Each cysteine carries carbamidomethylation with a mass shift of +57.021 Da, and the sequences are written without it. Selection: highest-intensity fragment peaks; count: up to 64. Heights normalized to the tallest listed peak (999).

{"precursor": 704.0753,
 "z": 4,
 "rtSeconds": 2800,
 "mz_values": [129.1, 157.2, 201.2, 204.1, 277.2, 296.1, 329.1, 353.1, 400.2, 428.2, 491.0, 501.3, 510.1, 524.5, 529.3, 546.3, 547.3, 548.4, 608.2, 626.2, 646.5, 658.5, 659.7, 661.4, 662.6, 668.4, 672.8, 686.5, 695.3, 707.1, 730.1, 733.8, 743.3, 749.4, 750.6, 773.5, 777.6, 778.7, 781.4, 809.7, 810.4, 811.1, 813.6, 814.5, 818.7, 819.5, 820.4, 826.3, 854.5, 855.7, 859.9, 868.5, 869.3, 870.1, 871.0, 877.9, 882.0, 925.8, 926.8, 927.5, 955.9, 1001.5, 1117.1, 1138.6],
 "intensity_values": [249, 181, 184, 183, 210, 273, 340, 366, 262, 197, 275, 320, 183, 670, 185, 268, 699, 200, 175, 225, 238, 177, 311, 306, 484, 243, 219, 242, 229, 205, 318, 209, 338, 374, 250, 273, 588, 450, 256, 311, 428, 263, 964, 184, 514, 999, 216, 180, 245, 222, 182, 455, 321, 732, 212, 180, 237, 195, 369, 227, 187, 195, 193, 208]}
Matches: {"FRTMAAGEHPYGCTGVNSQSDPFVGK": "high"}
Calculated mass: 2812.2697 Da | Mass error: +0.8 ppm | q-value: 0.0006 | Order taken from the database: F1-H9, P10-C13, T14-G15, P22-V24, G25-K26
Fragment assignments:
y5 547.3
b15^2+ 818.7
y6 662.6
b16^2+ 868.5
y7 749.4
b9^2+ 501.3
b14-H2O^2+ 781.4
y1-H2O 129.1
y13^2+ 668.4
b18^3+ 646.5
y5 13C 548.4
b9 1001.5
b17^2+ 925.8
y5-H2O 529.3
y2 204.1

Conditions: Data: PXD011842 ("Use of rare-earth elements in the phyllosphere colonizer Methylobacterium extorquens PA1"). The sample is from Methylorubrum extorquens PA1. Recorded for this sample: strain: PA1; material: bacterial cells; setting: in planta (Arabidopsis thaliana phyllosphere). For digestion, trypsin was used. Instrument: Orbitrap Fusion (fragmentation by HCD). MS2 resolution: low (0.5 m/z tolerance).